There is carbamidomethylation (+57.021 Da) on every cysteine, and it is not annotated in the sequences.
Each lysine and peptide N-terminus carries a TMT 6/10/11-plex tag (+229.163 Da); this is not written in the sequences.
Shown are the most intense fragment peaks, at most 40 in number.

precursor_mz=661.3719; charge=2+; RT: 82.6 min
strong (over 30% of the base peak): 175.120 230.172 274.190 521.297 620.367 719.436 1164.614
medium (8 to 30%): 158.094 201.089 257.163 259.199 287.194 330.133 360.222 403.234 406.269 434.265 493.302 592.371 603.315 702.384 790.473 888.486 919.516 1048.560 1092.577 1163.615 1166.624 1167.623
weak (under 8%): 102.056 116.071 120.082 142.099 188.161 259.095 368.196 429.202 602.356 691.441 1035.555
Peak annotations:
  175.120 y1
  274.190 y2
  403.234 y3
  603.315 y5
  702.384 y6
  888.486 y8
  1035.555 y9
  287.194 b1
  434.265 b2
  521.297 b3
  620.367 b4
  719.436 b5
  790.473 b6
  919.516 b7
  1048.560 b8
  158.094 y1-NH3
  257.163 y2-NH3
  602.356 b4-H2O
  259.199 a1
  406.269 a2
  493.302 a3
  592.371 a4
  691.441 a5
  201.089 internal AE
  259.095 internal EE
  330.133 internal AEE
  429.202 internal VAEE
  102.056 Imm-E
  120.082 Imm-F
  230.172 whole tag
Interpretation: GFSVVAEEVR (firm)
Molecular formula: C56[13C]4H97N14[15N]O18 | Calculated mass: 1320.7241 Da | Mass error: +3.9 ppm | Matched intensity: 81% | Backbone bonds with an ion: 9 of 9 | Neutral mass: 1320.729 Da | Order not fixed by the main ion series: none

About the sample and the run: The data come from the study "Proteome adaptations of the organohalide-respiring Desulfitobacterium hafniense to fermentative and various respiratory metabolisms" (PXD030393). The sample was obtained from Desulfitobacterium hafniense DCB-2. Recorded for this sample: strain: DCB-2; material: cells; extract: OFF-Gel peptide fraction; fraction: 02. Protein cleavage by trypsin. Instrument used: Orbitrap Fusion Lumos. Fragmentation used: HCD.